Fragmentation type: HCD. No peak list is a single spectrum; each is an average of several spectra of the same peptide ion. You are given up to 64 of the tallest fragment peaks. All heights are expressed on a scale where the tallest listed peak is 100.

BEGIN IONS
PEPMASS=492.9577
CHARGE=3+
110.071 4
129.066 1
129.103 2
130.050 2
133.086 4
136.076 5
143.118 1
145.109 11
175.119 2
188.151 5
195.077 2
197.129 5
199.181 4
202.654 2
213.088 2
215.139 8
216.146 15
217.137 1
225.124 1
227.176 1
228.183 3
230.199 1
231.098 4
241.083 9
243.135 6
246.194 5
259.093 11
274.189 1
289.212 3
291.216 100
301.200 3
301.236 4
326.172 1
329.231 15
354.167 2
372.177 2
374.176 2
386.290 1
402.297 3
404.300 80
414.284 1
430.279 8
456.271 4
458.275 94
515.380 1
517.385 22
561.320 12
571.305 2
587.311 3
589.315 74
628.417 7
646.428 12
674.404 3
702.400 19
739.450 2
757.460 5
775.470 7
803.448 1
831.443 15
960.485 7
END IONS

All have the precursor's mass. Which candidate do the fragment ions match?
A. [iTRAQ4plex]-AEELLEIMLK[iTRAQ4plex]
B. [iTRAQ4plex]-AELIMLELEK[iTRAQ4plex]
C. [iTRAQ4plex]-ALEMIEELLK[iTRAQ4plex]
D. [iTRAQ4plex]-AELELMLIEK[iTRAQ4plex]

Answer: C
Count the b and y ions that match: 5 for A, 5 for B, 13 for C and 6 for D.

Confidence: near certain, 99%
Annotated peaks: 291.22 = y1, 458.28 = b3, 404.30 = y2, 589.32 = b4, 517.39 = y3, 702.40 = b5, 831.44 = b6, 216.15 = b1, 329.23 = b2, 646.43 = y4, 561.32 = a4, 259.09 = internal EE, 145.11 = tag ion, 241.08 = internal EE-H2O, 430.28 = a3, 215.14 = internal LE-CO, 628.42 = y4-H2O, 775.47 = y5, 960.49 = b7, 243.14 = internal LE, 188.15 = a1, 757.46 = y5-H2O, 199.18 = internal LL-CO, 231.10 = internal EE-CO, 301.24 = a2, 674.40 = a5, 202.65 = y2 2+, 372.18 = internal IEE, 571.31 = b4-H2O, 354.17 = internal IEE-H2O, 374.18 = internal LEM, 274.19 = y1-NH3, 803.45 = a6, 225.12 = internal LE-H2O, 386.29 = y2-H2O, 227.18 = internal LL